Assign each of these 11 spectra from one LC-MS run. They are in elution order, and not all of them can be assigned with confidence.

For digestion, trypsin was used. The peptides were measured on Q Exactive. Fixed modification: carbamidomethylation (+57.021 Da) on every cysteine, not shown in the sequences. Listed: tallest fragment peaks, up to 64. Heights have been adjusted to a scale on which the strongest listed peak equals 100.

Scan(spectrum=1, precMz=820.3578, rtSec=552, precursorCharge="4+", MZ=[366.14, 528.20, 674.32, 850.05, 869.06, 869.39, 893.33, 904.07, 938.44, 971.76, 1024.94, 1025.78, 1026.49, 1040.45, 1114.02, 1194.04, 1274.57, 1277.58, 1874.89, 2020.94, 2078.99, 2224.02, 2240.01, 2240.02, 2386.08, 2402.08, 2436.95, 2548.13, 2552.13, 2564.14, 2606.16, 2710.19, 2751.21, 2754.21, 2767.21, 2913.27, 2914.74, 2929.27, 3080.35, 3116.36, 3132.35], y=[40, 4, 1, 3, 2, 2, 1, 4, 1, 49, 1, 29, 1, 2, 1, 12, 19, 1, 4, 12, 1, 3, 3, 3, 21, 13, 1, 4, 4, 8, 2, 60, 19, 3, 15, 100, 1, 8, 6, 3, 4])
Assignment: no peptide assigned

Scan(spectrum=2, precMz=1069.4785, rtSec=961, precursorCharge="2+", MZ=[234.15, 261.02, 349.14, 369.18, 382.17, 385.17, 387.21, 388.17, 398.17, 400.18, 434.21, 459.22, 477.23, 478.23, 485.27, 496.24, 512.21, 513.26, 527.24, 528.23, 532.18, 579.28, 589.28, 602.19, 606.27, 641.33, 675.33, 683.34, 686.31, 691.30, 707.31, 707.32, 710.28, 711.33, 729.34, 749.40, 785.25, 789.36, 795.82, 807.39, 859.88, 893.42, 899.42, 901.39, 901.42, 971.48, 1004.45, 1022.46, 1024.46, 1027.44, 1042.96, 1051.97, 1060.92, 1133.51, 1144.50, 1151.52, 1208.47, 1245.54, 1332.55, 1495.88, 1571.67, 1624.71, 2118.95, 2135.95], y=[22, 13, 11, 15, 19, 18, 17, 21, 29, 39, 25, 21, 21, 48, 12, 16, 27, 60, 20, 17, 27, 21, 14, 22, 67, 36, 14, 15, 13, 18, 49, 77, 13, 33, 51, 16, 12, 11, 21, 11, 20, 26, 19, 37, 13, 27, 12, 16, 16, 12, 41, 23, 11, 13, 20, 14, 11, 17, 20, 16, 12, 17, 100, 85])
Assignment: VDNALQSGNSQ[+0.9840]ESVTEQDSK isolated at M+1
How sure: moderate, 65%
Alternatives: VDNALQSGN[+0.9840]SQESVTEQDSK isolated at M+1 [very low, 25%]
Fragment ions (top candidate): 234.15 y2, 382.17 b4-H2O, 400.18 b4, 459.22 y4-H2O, 477.23 y4, 485.27 a5, 496.24 b5-NH3, 513.26 b5, 606.27 y5, 641.33 b6, 707.32 y6, 711.33 b7-NH3, 789.36 y7-NH3, 893.42 y8, 899.42 b9, 1004.45 y9-H2O, 1022.46 y9, 1133.51 y10-H2O, 1151.52 y10, 1624.71 y15

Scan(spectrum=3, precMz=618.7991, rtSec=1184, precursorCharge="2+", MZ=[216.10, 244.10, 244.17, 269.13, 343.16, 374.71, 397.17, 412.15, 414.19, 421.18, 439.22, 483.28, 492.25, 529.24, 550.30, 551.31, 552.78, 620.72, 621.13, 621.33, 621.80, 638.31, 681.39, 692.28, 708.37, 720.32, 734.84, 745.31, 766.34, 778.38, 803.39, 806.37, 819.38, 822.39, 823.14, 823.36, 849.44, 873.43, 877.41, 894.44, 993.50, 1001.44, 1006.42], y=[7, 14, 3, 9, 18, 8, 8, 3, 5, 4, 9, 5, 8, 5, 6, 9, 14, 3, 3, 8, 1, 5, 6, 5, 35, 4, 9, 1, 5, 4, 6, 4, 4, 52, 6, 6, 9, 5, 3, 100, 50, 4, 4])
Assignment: not identified

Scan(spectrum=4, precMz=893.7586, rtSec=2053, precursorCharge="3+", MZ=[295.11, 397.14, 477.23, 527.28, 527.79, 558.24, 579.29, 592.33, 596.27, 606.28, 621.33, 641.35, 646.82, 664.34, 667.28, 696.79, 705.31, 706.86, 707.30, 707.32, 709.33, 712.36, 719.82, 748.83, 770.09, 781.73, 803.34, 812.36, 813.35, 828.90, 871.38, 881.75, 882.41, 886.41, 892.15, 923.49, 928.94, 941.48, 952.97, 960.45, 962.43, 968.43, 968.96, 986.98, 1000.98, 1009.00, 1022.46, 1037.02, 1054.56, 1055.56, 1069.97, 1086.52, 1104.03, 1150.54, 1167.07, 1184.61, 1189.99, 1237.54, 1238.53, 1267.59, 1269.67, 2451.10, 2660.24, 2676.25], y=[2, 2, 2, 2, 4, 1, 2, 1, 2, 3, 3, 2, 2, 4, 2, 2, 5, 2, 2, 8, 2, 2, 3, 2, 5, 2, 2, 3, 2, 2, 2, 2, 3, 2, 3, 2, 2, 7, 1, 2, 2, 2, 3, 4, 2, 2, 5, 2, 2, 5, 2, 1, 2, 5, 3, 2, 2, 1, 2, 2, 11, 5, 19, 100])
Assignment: VQWKVDNALQSGN[+0.9840]SQESVTEQDSK isolated at M+1
How sure: high, 85%
Intensity explained: 26%; Cleavages seen: 11 of 23
Fragment ions: 477.23 y4, 527.79 b9²⁺, 606.28 y5, 696.79 y13-NH3²⁺, 705.31 y13²⁺, 707.32 y6, 712.36 b13-H2O²⁺, 748.83 y14²⁺, 828.90 b15²⁺, 941.48 b8, 1022.46 y9, 1037.02 b19²⁺, 1054.56 b9, 1055.56 b9 M+1, 1150.54 y10, 1237.54 y11, 1269.67 b11, 2451.10 y22

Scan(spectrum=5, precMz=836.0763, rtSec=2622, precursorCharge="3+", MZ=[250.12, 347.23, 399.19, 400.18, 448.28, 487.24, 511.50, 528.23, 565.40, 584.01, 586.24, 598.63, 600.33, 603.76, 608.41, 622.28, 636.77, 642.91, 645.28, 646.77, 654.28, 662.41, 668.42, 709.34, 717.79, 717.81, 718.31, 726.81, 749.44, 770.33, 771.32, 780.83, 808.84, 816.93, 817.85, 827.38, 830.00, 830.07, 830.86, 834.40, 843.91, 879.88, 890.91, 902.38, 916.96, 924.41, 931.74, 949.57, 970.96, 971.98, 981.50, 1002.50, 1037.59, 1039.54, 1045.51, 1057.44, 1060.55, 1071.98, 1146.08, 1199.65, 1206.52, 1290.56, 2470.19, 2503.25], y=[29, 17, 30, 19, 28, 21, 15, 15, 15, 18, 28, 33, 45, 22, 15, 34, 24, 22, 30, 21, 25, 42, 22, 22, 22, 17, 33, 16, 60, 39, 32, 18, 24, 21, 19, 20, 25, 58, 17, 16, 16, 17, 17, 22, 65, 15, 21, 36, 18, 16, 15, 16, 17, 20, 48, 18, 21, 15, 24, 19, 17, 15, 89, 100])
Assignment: ESVTEQDSKDSTYSLSSTLTLSK
How sure: high, 90%
Intensity explained: 40%; Cleavages seen: 9 of 22; Peptide ends: one end was not made by the enzyme
Fragment ions: 347.23 y3, 399.19 b4-H2O, 448.28 y4, 528.23 b5-H2O, 600.33 y11²⁺, 603.76 b11²⁺, 645.28 b12-H2O²⁺, 654.28 b12²⁺, 662.41 y6, 726.81 b13-H2O²⁺, 749.44 y7, 770.33 b14-H2O²⁺, 771.32 b7-H2O, 830.07 prec-H2O³⁺, 916.96 y17²⁺, 949.57 y9, 971.98 y18-H2O²⁺, 1045.51 y19²⁺, 1071.98 b20-NH3²⁺, 1199.65 y11, 1206.52 b11

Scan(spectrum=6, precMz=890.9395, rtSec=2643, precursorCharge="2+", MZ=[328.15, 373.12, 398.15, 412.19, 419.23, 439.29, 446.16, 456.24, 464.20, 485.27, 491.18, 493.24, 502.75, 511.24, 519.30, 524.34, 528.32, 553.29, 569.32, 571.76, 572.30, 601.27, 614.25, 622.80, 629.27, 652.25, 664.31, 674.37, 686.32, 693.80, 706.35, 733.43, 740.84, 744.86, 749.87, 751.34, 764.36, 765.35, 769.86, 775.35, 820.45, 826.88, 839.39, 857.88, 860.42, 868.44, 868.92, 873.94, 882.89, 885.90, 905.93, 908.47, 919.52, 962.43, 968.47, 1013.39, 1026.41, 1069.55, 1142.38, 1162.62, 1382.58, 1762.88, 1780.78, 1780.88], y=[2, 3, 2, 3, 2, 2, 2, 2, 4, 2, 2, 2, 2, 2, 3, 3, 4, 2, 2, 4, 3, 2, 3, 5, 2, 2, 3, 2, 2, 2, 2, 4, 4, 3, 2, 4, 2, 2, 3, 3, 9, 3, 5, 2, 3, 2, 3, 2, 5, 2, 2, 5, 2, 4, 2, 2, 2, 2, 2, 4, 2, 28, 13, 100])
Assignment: EEMTKNQ[+0.9840]VSLTCLVK
How sure: very low, 35%
Alternatives: EEMTKN[+0.9840]QVSLTCLVK [very low, 35%]
The doubt is over which residue is modified.
Fragment ions (top candidate): 491.18 b4, 519.30 y4, 601.27 b5-H2O, 622.80 b11-H2O²⁺, 733.43 y6, 820.45 y7, 919.52 y8, 1162.62 y10, 1780.88 prec

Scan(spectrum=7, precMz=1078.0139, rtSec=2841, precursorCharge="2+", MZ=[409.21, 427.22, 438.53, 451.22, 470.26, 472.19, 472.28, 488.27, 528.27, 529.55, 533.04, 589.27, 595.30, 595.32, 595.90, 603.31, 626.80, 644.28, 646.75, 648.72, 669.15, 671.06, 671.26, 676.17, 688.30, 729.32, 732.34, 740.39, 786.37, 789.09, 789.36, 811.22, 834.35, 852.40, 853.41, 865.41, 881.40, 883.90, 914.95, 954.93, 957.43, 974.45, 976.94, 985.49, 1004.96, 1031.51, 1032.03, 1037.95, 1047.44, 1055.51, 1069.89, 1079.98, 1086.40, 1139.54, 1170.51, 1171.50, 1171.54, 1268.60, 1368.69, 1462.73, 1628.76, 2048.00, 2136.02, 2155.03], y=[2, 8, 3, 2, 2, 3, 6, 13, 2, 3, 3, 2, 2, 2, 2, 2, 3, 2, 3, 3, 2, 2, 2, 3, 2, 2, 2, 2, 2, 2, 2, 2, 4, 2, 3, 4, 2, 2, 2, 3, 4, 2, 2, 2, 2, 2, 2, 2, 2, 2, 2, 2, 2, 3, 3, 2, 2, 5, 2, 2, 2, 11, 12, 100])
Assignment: TPEVTCVVVDVSHEDP[+15.9949]EVK
How sure: low, 50%
Fragment ions: 409.21 b4-H2O, 427.22 b4, 470.26 y4-H2O, 488.27 y4, 528.27 b5, 603.31 y5, 626.80 y11-NH3²⁺, 688.30 b6, 732.34 y6, 985.49 b9, 1004.96 b18²⁺, 1055.51 y9, 1170.51 y10, 1268.60 b12-H2O, 2155.03 prec

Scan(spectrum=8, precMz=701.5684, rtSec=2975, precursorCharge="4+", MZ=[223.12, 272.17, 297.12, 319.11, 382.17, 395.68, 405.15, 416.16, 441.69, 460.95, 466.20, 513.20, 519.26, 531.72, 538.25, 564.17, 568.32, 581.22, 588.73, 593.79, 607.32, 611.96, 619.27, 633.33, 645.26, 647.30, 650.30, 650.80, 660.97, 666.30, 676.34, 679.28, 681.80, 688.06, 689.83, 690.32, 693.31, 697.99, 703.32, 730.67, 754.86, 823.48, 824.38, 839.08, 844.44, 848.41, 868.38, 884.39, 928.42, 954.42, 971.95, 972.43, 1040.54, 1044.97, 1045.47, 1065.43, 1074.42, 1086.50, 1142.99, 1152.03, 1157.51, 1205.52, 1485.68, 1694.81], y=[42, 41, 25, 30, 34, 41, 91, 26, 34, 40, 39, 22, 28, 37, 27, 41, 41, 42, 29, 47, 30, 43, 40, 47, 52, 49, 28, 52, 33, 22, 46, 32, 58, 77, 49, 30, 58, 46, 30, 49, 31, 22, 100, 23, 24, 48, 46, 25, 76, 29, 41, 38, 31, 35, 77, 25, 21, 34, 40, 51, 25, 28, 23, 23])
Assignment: WQQGNVFSCSVMHEALHN[+0.9840]HYTQK isolated at M+1
How sure: low, 60%
Alternatives: WQQGN[+0.9840]VFSCSVMHEALHN[+0.9840]HYTQK [very low, 10%]; WQ[+0.9840]QGNVFSCSVMHEALHN[+0.9840]HYTQK [very low, 5%]
Fragment ions (top candidate): 619.27 y15³⁺, 676.34 y5, 689.83 y11²⁺, 848.41 y14²⁺, 928.42 y7, 971.95 y16²⁺, 1045.47 y17²⁺, 1086.50 y18-NH3²⁺, 1152.03 y19²⁺, 1205.52 b20-NH3²⁺

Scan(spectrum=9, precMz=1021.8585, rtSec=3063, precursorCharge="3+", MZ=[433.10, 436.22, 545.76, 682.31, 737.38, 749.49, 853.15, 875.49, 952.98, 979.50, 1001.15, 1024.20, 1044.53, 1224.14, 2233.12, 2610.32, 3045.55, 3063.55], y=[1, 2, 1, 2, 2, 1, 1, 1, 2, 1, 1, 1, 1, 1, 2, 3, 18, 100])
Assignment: EPQVYTLPPSREEM[+15.9949]TKNQVSLTCLVK
How sure: very low, 30%
Fragment ions: 436.22 b4-H2O, 1224.14 y21²⁺, 2233.12 y19, 2610.32 y22, 3063.55 prec

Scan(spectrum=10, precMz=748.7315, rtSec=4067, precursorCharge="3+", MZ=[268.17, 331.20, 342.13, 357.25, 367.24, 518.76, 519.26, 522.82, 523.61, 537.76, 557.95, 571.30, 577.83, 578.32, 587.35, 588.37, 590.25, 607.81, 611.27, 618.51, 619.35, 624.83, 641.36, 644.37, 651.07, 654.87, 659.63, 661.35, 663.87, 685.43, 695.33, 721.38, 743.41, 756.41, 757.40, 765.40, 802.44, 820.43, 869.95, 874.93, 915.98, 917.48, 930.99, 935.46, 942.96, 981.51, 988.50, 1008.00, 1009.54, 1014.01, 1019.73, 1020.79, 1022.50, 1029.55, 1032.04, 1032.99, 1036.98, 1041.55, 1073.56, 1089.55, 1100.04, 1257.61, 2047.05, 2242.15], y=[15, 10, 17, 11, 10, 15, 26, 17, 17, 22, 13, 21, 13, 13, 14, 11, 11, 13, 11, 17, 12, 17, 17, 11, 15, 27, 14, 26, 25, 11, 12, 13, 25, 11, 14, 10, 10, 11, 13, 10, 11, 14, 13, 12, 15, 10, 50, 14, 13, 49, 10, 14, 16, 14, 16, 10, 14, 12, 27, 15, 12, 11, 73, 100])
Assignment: VSLERLDLDLTADSQPPVFK isolated at M+1
How sure: low, 40%
Fragment ions: 577.83 b10²⁺, 587.35 y5, 619.35 b11-H2O²⁺, 654.87 b12-H2O²⁺, 663.87 b12²⁺, 721.38 b13²⁺, 802.44 y7, 917.48 y8, 988.50 y9, 1041.55 b9, 1089.55 y10

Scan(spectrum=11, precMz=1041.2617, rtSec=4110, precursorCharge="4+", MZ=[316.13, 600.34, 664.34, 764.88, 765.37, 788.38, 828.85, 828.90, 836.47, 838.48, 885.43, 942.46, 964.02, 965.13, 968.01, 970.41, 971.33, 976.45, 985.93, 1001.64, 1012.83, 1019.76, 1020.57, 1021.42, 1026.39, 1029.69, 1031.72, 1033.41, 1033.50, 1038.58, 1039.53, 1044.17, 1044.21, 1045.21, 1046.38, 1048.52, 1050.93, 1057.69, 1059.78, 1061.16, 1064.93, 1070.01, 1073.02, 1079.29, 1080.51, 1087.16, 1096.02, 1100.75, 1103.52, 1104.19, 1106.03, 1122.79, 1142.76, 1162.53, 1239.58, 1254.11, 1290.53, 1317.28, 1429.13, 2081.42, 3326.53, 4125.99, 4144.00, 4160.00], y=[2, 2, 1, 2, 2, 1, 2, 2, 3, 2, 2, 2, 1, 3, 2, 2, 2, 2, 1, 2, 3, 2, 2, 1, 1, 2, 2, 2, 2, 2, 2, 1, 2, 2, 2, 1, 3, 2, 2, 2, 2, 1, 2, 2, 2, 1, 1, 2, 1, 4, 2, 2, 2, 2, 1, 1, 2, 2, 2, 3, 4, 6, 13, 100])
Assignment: VQWKVDN[+0.9840]ALQSGNSQESVTEQDSKDSTYSLSSTLTLSK
How sure: low, 40%
Alternatives: VQ[+0.9840]WKVDNALQSGNSQESVTEQDSKDSTYSLSSTLTLSK [very low, 15%]
The doubt is over which residue is modified.
Fragment ions (top candidate): 600.34 y11²⁺, 664.34 b12²⁺, 764.88 b14²⁺, 828.90 b15²⁺, 836.47 y8, 942.46 b8, 1096.02 y20²⁺, 3326.53 b30